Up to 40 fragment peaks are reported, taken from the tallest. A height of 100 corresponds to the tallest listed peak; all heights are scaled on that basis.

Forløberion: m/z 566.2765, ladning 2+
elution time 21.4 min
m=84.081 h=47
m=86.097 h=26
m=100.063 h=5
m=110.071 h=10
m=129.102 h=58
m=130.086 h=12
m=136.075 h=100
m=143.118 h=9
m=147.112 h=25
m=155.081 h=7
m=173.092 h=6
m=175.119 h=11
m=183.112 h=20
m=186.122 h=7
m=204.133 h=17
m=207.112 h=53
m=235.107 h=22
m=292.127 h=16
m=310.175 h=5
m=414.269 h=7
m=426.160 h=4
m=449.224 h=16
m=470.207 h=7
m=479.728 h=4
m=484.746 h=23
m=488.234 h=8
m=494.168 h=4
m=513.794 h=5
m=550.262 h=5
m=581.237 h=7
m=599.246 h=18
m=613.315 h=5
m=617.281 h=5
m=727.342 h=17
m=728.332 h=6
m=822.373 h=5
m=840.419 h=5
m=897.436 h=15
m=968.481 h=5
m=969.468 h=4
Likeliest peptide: YAGLKEC[Carbamidomethyl]YK
Confidence in the match: very strong
PTMs: carbamidomethylation on C7 | Cleavages seen: 8 of 8 | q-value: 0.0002 | Precursor neutral mass: 1130.538 Da
Fragment annotation:
m=84.081 h=47 "imm K-NH3"
m=86.097 h=26 "imm L/I"
m=100.063 h=5 "unassigned"
m=110.071 h=10 "unassigned"
m=129.102 h=58 "y1-H2O"
m=130.086 h=12 "y1-NH3"
m=136.075 h=100 "imm Y"
m=143.118 h=9 "unassigned"
m=147.112 h=25 "y1"
m=155.081 h=7 "unassigned"
m=173.092 h=6 "unassigned"
m=175.119 h=11 "unassigned"
m=183.112 h=20 "unassigned"
m=186.122 h=7 "unassigned"
m=204.133 h=17 "unassigned"
m=207.112 h=53 "a2"
m=235.107 h=22 "b2"
m=292.127 h=16 "b3"
m=310.175 h=5 "y2"
m=414.269 h=7 "unassigned"
m=426.160 h=4 "unassigned"
m=449.224 h=16 "y7^2"
m=470.207 h=7 "y3"
m=479.728 h=4 "unassigned"
m=484.746 h=23 "y8^2"
m=488.234 h=8 "unassigned"
m=494.168 h=4 "unassigned"
m=513.794 h=5 "unassigned"
m=550.262 h=5 "unassigned"
m=581.237 h=7 "y4-H2O"
m=599.246 h=18 "y4"
m=613.315 h=5 "unassigned"
m=617.281 h=5 "unassigned"
m=727.342 h=17 "y5"
m=728.332 h=6 "unassigned"
m=822.373 h=5 "b7"
m=840.419 h=5 "y6"
m=897.436 h=15 "y7"
m=968.481 h=5 "y8"
m=969.468 h=4 "unassigned"

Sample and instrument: The sample was sourced from Nitrospira moscoviensis. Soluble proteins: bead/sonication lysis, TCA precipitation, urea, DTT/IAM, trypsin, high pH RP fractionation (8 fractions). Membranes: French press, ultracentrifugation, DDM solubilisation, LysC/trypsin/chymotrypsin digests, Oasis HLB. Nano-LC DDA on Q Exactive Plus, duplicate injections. Conditions of this sample: run type: fraction series; strain: M-1; genome: NZ_CP011801.1; material: cells; medium: NOB mineral salts medium with nitrite; setting: membrane bioreactor, steady state; extract: soluble protein fraction, high pH reversed-phase fractionated; fraction: high pH fraction 3. Protease: trypsin.